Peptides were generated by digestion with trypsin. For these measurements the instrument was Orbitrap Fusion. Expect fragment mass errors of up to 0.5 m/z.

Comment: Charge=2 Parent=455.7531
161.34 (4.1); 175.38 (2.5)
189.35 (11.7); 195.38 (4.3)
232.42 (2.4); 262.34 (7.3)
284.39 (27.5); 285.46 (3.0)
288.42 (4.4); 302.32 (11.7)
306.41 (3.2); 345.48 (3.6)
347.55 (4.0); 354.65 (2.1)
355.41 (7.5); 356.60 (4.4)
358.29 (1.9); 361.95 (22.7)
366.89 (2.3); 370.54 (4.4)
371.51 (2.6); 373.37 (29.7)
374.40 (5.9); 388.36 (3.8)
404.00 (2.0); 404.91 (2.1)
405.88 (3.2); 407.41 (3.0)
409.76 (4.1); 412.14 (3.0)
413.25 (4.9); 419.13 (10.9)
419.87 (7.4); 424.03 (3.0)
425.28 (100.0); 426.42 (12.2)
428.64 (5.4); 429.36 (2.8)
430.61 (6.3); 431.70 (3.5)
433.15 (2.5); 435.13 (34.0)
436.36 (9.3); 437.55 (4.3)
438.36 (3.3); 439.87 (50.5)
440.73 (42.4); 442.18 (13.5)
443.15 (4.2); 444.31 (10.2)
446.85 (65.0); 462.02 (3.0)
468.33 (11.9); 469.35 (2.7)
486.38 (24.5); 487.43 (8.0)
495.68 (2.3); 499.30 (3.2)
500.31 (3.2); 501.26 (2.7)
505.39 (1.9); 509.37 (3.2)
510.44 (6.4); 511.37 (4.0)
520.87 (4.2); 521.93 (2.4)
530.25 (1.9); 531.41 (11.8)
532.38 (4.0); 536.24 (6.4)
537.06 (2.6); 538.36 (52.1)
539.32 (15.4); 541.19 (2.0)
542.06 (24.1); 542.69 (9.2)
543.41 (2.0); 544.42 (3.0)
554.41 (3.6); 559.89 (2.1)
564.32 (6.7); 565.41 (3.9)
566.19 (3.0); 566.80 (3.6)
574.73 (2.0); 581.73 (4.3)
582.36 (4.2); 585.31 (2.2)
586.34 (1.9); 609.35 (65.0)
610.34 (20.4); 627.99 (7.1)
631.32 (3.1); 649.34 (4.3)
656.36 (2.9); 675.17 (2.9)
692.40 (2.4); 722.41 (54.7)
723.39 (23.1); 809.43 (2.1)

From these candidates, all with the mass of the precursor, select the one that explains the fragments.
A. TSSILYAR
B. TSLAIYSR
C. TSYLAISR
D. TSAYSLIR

B; TSLAIYSR. b and y ion matches: 7 for A, 14 for B, 9 for C and 8 for D.

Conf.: very high, 99%
Fragment annotation: 189.35 -> b2; 262.34 -> y2; 284.39 -> b3-H2O; 302.32 -> b3; 361.95 -> y6^2+; 373.37 -> b4; 374.40 -> b4 isotope; 425.28 -> y3; 426.42 -> y3 isotope; 446.85 -> precursor-H2O^2+; 468.33 -> b5-H2O; 469.35 -> b5-H2O isotope; 486.38 -> b5; 487.43 -> b5 isotope; 538.36 -> y4; 539.32 -> y4 isotope; 609.35 -> y5; 610.34 -> y5 isotope; 649.34 -> b6; 722.41 -> y6; 723.39 -> y6 isotope; 809.43 -> y7